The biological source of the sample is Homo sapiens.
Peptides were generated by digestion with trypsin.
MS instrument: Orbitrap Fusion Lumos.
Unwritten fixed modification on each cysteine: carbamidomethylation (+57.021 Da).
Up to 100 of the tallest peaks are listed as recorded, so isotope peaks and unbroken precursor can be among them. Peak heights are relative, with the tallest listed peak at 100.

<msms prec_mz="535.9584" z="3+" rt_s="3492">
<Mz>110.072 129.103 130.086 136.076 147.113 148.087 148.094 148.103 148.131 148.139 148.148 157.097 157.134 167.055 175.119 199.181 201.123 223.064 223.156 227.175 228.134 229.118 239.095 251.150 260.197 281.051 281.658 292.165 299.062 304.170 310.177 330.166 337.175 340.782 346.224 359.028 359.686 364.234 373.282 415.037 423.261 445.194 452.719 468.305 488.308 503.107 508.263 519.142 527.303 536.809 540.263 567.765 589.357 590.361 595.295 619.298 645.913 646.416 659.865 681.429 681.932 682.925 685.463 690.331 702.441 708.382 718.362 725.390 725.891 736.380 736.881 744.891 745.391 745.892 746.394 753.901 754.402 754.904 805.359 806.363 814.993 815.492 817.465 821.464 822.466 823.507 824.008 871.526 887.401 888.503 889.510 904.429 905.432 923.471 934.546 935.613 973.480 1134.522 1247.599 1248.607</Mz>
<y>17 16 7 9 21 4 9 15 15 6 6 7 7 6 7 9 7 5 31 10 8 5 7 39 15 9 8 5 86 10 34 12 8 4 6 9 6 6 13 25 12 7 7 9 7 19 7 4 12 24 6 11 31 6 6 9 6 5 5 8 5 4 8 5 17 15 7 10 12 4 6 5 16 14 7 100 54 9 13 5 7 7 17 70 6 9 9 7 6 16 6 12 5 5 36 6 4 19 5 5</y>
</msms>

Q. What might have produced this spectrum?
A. {"VGNRYQADITDLLK": 0.99}

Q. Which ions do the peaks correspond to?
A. [(147.113, "y1 +K"), (260.197, "y2 +L"), (373.282, "y3 +L"), (488.308, "y4 +D"), (589.357, "y5 +T"), (702.441, "y6 +I"), (817.465, "y7 +D"), (888.503, "y8 +A"), (725.390, "y12++"), (753.901, "y13++ +G"), (157.097, "b2 +VG"), (718.362, "b6"), (359.686, "b6++"), (904.429, "b8 +AD"), (452.719, "b8++"), (130.086, "y1-NH3"), (744.891, "y13-H2O++"), (745.391, "y13-NH3++"), (887.401, "b8-NH3"), (129.103, "a2"), (330.166, "DIT internal"), (445.194, "DITD internal"), (136.076, "immonium Y"), (590.361, "y5 isotope"), (725.891, "y12++ isotope"), (745.892, "y13-NH3++ isotope"), (746.394, "y13-NH3++ 2nd isotope"), (754.402, "y13++ isotope"), (754.904, "y13++ 2nd isotope"), (889.510, "y8 isotope"), (905.432, "b8 isotope")]

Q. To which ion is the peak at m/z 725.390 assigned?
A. The ion observed at m/z 725.390 is y12++. It represents the last 12 residues (NRYQADITDLLK), charge 2+.